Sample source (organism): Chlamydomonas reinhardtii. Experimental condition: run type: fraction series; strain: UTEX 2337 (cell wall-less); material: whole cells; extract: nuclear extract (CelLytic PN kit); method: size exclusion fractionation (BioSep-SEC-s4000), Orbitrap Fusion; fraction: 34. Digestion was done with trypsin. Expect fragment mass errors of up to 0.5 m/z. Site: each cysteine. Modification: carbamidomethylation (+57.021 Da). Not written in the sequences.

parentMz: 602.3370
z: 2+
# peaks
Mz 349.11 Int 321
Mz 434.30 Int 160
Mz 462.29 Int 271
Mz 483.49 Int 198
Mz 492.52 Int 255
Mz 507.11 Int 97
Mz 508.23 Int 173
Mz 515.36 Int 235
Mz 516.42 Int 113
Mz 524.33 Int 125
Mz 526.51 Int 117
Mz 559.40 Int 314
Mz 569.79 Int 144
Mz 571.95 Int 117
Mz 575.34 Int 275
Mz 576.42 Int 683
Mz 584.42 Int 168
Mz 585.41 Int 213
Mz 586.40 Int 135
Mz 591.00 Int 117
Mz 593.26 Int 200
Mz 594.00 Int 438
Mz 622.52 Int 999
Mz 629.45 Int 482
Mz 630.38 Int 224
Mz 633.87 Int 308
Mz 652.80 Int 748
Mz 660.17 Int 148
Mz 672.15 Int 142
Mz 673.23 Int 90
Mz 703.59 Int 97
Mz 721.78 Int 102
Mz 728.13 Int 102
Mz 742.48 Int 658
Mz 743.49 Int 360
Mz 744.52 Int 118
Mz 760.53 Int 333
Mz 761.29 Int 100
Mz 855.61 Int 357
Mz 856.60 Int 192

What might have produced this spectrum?
* YGQIINPLTGK (confidence 0.99)

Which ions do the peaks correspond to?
{"b3": 349.11, "a4": 434.30, "b4": 462.29, "y9²⁺": 492.52, "y5": 515.36, "b5": 575.34, "precursor-H2O²⁺": 593.26, "y6": 629.45, "y6+i": 630.38, "y7": 742.48, "y7+i": 743.49, "y8": 855.61, "y8+i": 856.60}

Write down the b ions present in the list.
b3, b4 and b5.

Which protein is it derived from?
Glyoxal or galactose oxidase (CHLRE_16g657250v5, A0A2K3CTA9), residues 228 to 238 (other genes whose proteins hold it: 1).

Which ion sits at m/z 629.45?
The peak at m/z 629.45 is y6: the last 6 residues (NPLTGK), charge 1+.